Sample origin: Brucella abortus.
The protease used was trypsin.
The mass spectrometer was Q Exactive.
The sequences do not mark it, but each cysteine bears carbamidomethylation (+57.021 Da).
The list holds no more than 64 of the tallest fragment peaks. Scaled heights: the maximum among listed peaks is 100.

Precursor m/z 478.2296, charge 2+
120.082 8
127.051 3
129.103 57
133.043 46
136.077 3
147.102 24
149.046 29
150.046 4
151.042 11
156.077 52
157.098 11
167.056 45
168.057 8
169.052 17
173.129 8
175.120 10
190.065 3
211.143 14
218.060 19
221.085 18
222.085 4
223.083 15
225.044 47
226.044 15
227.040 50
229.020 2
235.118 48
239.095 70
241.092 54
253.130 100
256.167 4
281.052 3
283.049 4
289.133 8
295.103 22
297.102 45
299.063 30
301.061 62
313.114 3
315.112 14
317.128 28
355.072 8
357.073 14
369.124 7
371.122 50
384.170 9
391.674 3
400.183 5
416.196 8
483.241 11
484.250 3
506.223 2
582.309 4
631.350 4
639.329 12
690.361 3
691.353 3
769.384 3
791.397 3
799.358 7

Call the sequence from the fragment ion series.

A precursor at m/z 478.2296 with charge 2+ means a neutral mass of 954.445 Da.

y ions: C-terminus first, starting mass water plus a proton (19.018):
y1 156.077: +137.059 = H
y2 253.130: +97.053 = P
y3 384.170: +131.040 = M
y4 483.241: +99.071 = V
y5 582.309: +99.068 = V
y6 639.329: +57.020 = G
y7 799.358: +160.029 = C(+57.02)
Delta (MH+ - last y): 156.09 = a gap (could be R, or G + V, in either order)

b ladder as read from the N-terminus, with a proton (1.007) as the base:
b ion 157.098: +156.091 = a gap (could be R, or G + V, in either order)
b ion 317.128: +160.030 = C(+57.02)

So far the sequence reads <gap 156.091>CGVVMPH, with masses in place of the unread parts.

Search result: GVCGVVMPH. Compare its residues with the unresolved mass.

- GV: calculated 156.090, observed 156.091
Peptide mass: 954.442 Da (calculated).

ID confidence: 0.99
Assigned peaks:
129.103 a(2)+
133.043 immonium C(cam)
156.077 y(1)+
157.098 b(2)+
235.118 y(2)-H2O+
253.130 y(2)+
256.167 internal GVV
289.133 a(3)+
317.128 b(3)+
384.170 y(3)+
400.183 y(7)++
416.196 internal VCGV
483.241 y(4)+
582.309 y(5)+
639.329 y(6)+
799.358 y(7)+